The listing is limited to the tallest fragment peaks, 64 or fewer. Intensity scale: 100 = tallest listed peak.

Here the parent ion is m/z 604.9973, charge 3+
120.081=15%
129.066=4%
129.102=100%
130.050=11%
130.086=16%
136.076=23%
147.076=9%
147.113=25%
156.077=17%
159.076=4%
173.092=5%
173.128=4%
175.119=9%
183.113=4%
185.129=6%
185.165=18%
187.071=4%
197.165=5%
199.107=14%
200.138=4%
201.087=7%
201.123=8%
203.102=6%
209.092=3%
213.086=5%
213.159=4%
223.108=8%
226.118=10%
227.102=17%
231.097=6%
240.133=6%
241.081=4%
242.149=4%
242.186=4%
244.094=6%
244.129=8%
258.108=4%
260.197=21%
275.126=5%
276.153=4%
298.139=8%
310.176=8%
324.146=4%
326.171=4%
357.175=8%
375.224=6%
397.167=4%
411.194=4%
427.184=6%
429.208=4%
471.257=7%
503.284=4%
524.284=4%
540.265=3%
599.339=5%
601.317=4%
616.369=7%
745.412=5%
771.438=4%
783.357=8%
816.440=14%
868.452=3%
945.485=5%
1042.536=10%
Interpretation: KLNDKATPEAELQDIK (confidence 99%)
Modifications: none
Calculated mass: 1811.9629 Da
Intensity explained: 46%
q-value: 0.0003
Order not fixed by the main ion series: K1-L2, N3-D4, K5-T7
Matched peaks: 129.102 is y1-H2O, 130.086 is y1-NH3, 147.113 is y1, 242.186 is b2, 260.197 is y2, 298.139 is PEA internal, 357.175 is LQD internal, 375.224 is y3, 427.184 is PEAE internal, 429.208 is NDKA internal, 471.257 is b4, 503.284 is y4, 540.265 is PEAEL internal, 599.339 is y5-NH3, 616.369 is y5, 745.412 is y6, 771.438 is b7, 816.440 is y7, 945.485 is y8, 1042.536 is y9

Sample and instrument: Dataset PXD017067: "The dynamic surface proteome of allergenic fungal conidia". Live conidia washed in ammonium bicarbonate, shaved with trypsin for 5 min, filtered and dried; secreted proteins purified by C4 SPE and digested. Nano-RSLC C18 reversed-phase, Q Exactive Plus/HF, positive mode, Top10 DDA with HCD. Experimental condition: organism: Alternaria alternata; material: resting conidia. Peptides were generated by digestion with trypsin.